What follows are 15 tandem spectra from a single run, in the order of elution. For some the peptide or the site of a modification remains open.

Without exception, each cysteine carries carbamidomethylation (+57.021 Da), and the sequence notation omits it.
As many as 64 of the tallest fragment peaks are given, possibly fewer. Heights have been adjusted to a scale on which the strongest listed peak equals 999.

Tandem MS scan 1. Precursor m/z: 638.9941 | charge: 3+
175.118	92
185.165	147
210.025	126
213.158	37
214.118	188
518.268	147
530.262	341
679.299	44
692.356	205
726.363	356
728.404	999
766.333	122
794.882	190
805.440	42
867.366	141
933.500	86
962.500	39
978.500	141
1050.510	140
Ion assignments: [(728.404, "y8"), (726.363, "y16^2"), (530.262, "y17^3"), (794.882, "y17^2"), (214.118, "b2"), (518.268, "y6"), (1050.510, "b11"), (175.118, "y1")]
Rank 1: VNIHGGACALGHPIGASGAR, probability 65%; LNVHGGACALGHPIGASGAR, probability 25%

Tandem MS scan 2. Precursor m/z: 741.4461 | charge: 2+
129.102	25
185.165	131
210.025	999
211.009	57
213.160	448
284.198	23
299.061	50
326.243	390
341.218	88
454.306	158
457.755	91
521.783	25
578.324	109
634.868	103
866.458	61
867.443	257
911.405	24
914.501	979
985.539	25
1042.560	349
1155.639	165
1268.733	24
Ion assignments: [(914.501, "y10"), (213.160, "b2"), (326.243, "b3"), (1042.560, "y12"), (1155.639, "y13"), (185.165, "a2"), (578.324, "y13^2"), (634.868, "y14^2"), (457.755, "y10^2"), (521.783, "y12^2"), (985.539, "y11"), (129.102, "y1-H2O"), (1268.733, "y14"), (284.198, "int LLG")]
Rank 1: VILLGAPGAGKGTQAK with an M+1 precursor, probability 90%

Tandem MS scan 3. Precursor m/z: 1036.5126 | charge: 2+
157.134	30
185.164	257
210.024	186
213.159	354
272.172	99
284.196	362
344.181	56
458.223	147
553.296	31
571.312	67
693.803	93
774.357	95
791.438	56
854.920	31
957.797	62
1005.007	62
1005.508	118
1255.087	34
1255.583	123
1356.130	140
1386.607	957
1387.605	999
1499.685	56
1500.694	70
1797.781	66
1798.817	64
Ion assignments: [(1387.605, "y12 iso1"), (1386.607, "y12"), (458.223, "b4"), (272.172, "y2"), (693.803, "y12^2"), (1500.694, "y13 iso1"), (571.312, "b5"), (1798.817, "b16"), (344.181, "int TEL"), (1499.685, "y13"), (553.296, "b5-H2O")]
Rank 1: LNTELLPQAMCTMASHPR with an M+2 precursor, probability 60%

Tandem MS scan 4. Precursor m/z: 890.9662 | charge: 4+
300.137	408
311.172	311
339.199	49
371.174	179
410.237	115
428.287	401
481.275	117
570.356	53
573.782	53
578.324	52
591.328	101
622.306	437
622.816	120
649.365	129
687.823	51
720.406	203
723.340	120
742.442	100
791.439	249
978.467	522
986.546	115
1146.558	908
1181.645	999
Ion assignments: [(1181.645, "y13"), (1146.558, "b11"), (978.467, "b9"), (300.137, "int APM"), (428.287, "y4"), (311.172, "int AAAP"), (371.174, "int APMA"), (481.275, "int PVAAAA"), (410.237, "int PVAAA"), (986.546, "y23^2"), (591.328, "y13^2"), (742.442, "y8"), (570.356, "y6")]
Rank 1: TPAAQQFYAPAPMAAAPAAAPVAAAAPAAEATAAAPALK with an M+2 precursor, probability 60%

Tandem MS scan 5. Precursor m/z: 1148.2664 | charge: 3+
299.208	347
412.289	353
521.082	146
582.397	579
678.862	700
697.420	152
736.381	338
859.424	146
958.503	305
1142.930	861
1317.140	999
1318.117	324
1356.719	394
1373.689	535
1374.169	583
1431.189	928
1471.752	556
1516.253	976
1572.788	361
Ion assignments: [(1317.140, "y25^2"), (1516.253, "y29^2"), (1431.189, "y27^2"), (678.862, "y13^2"), (582.397, "b6"), (1471.752, "y14"), (1373.689, "y26^2"), (1356.719, "y13"), (1572.788, "y30^2"), (412.289, "b4"), (299.208, "b3"), (736.381, "y14^2"), (958.503, "y9"), (697.420, "b7"), (859.424, "y8")]
Rank 1: GKIIGIDLGTTNSCVSILEN(+0.98)GNVKVIENAEGAR, probability 90%

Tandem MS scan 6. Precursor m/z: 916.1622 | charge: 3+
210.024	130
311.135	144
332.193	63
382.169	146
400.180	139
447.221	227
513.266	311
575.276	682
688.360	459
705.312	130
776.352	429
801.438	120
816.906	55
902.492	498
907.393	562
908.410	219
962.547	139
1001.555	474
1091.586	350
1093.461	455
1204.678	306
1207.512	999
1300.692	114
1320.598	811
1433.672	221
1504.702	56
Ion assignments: [(575.276, "y7"), (902.492, "y10"), (1001.555, "y11"), (688.360, "y8"), (1091.586, "b10"), (1204.678, "b11"), (447.221, "y5"), (962.547, "b9"), (801.438, "y9"), (1300.692, "y14"), (332.193, "y4"), (816.906, "b15^2")]
Rank 1: IQALHSVNVEINQGEIVTLIGAN(+0.98)GAGK, probability 90%

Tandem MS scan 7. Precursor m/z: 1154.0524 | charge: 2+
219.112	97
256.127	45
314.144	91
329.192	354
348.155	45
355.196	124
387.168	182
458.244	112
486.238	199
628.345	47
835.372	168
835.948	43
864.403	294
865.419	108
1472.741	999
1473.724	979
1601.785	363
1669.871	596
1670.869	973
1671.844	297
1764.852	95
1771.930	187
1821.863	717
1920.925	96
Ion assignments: [(1472.741, "y13"), (1821.863, "y16"), (1601.785, "y14"), (486.238, "b5"), (387.168, "b4"), (835.372, "b8"), (355.196, "int PSAV"), (458.244, "a5"), (1920.925, "y17"), (1764.852, "y15"), (256.127, "int PSA")]
Rank 1: MPSAVGYQ(+0.98)PTLAEEMGVLQER, probability 85%

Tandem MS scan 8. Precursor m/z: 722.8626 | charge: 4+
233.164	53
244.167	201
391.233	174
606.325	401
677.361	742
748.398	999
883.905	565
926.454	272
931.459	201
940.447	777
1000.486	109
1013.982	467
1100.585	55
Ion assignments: [(748.398, "y7"), (940.447, "b17^2"), (677.361, "y6"), (883.905, "b16^2"), (1013.982, "b18^2"), (606.325, "y5"), (244.167, "y2"), (391.233, "y3")]
Rank 1: CEKVDDTYVLRDGASGLFLAASQFPK with an M+1 precursor, probability 90%

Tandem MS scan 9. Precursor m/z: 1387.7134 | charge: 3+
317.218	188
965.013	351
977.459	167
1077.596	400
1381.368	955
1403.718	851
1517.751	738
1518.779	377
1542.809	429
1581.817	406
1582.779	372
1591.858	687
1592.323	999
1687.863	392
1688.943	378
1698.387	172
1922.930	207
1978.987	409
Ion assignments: [(1592.323, "y30^2"), (1381.368, "parent-H2O^3"), (1403.718, "y12"), (1542.809, "y29^2"), (1978.987, "b37^2"), (1077.596, "y9"), (1518.779, "y13"), (317.218, "y3"), (1698.387, "y32^2"), (977.459, "b9")]
Rank 1: TAEGQDYLVVATTRPETLLGDAAVAVN(+0.98)PNDERYQALIGK with an M+1 precursor, probability 35%; TAEGQDYLVVATTRPETLLGDAAVAVNPNDERYQALIGK with an M+2 precursor, probability 25%

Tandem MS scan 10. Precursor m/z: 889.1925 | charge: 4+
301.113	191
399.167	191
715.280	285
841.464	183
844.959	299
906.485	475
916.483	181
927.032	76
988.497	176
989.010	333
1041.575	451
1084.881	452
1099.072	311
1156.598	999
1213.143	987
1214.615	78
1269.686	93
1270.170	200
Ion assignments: [(1156.598, "y20^2"), (1213.143, "y21^2"), (1084.881, "y28^3"), (1041.575, "y18^2"), (1099.072, "y19^2"), (399.167, "int PWD"), (301.113, "b3"), (1269.686, "y22^2"), (927.032, "y15^2")]
Rank 1: DGQPWDANMILDDGGDLTELLHKKYPQVLDR with an M+1 precursor, probability 60%

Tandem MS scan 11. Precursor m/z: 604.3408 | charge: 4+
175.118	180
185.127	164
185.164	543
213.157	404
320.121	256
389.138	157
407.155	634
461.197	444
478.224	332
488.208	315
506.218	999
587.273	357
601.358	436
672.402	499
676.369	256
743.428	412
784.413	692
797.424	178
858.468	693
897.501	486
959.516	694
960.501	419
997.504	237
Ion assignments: [(959.516, "y9"), (858.468, "y8"), (784.413, "b8"), (185.164, "a2"), (672.402, "y6"), (897.501, "b9"), (601.358, "y5"), (743.428, "y7"), (213.157, "b2"), (185.127, "int LA")]
Rank 1: VLAESGLNIIAATSLTDAAQQVVK with an M+2 precursor, probability 90%

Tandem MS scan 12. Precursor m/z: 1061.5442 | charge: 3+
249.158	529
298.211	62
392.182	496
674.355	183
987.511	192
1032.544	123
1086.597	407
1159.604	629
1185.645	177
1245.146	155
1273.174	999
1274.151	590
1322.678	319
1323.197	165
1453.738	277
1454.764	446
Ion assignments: [(1273.174, "y25^2"), (1159.604, "y22^2"), (249.158, "a2"), (392.182, "b3"), (1086.597, "y10"), (1322.678, "y26^2"), (1453.738, "y28^2"), (987.511, "y9"), (674.355, "y6"), (1185.645, "y11")]
Rank 1: YIDFVGGIGVLNLGHCNPAVVEAIQTQAAR, probability 85%

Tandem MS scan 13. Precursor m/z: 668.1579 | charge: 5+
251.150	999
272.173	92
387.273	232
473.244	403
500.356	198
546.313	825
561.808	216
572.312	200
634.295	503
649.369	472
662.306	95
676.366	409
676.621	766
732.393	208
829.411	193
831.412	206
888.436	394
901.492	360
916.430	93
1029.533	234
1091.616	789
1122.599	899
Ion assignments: [(251.150, "b2"), (546.313, "y9^2"), (1091.616, "y9"), (634.295, "b5"), (888.436, "a9"), (901.492, "y24^3"), (387.273, "y3"), (500.356, "y4"), (916.430, "b9")]
Rank 1: HIYGYPGGALLHVYDALFKEPEVEHILVR with an M+1 precursor, probability 90%

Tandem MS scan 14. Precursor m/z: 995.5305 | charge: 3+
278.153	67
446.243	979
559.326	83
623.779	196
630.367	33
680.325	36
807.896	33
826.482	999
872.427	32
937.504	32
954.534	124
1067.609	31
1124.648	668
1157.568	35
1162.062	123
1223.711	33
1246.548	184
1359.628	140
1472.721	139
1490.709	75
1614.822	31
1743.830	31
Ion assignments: [(826.482, "y8"), (446.243, "y4"), (1124.648, "y11"), (954.534, "y9"), (559.326, "y5"), (278.153, "y2"), (630.367, "y6"), (1223.711, "y12"), (937.504, "y9-NH3"), (1067.609, "y10")]
Rank 1: WREM(+15.99)TQGEIDILAAEVGLQPVALPAMK with an M+2 precursor, probability 85%

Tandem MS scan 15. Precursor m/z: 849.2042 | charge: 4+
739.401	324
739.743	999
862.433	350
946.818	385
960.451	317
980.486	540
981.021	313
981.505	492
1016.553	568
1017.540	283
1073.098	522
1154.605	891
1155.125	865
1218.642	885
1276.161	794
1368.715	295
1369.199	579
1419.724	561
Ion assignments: [(1154.605, "y19^2"), (1218.642, "y21^2"), (1276.161, "y22^2"), (1016.553, "y17^2"), (1073.098, "y18^2"), (981.021, "y16^2"), (1368.715, "y24^2")]
Rank 1: AIVTGITGQDGAYLAELLLEKGYTVYGTYRR with an M+2 precursor, probability 60%

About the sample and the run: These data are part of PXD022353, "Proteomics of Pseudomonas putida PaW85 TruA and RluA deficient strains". The sample analysed here came from Pseudomonas putida KT2440. For digestion, trypsin was used. Mass spectrometer used: LTQ Orbitrap XL.